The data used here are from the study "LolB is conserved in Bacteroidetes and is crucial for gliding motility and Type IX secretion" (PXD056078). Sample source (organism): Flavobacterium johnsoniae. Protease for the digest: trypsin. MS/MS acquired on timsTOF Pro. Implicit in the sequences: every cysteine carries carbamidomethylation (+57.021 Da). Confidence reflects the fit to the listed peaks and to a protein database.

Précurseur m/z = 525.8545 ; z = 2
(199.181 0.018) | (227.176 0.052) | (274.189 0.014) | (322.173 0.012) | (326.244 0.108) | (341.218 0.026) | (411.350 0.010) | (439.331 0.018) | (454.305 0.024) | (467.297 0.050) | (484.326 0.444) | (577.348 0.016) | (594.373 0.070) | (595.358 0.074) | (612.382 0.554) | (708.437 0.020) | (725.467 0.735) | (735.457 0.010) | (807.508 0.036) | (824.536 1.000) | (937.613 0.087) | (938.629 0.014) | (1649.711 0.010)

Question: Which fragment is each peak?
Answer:
- 274.189: y2
- 484.326: y4
- 612.382: y5
- 725.467: y6
- 824.536: y7
- 937.613: y8
- 227.176: b2
- 326.244: b3
- 439.331: b4
- 467.297: y4-NH3
- 595.358: y5-NH3
- 708.437: y6-NH3
- 807.508: y7-NH3
- 199.181: a2
- 341.218: int(VIQ)
- 454.305: int(IVIQ)

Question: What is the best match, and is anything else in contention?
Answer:
- LIVIQPLVR | 99%

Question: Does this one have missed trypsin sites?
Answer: The peptide contains none.

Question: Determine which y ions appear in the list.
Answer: y2, y4, y5, y6, y7 and y8.

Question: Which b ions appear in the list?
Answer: b2, b3 and b4.